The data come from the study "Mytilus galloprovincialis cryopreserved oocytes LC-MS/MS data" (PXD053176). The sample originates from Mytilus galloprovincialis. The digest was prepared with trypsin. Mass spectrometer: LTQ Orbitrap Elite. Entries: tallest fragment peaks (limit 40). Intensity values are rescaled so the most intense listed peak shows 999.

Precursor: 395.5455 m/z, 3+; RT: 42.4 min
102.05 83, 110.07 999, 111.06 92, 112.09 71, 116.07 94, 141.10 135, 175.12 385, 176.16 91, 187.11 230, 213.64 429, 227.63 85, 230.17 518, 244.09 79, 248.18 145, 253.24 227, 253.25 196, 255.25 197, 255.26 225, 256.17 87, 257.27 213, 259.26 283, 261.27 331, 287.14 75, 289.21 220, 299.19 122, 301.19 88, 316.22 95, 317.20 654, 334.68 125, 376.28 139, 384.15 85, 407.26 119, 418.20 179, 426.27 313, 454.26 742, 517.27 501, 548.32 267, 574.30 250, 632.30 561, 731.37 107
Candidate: [+229.1629]-SHVDVNER
Chance of being right: 0.99
Mods: a TMT 6/10/11-plex tag on the N-terminus
Chemical formula: C46[13C]4H82N15[15N]O17
Error: -0.1 ppm
Intensity explained: 58%
Cleavages seen: 6 of 7
Order taken from the database: N6-E7
Identified fragments:
ion	m/z
Imm-E	102.05
Imm-H	110.07
Imm-R-NH3	112.09
y1	175.12
b2^2	227.63
cleaved tag	230.17
int NE	244.09
y2-NH3	287.14
a1	289.21
b1	317.20
b4^2	334.68
y3	418.20
a2	426.27
b2	454.26
y4	517.27
y5	632.30
y6	731.37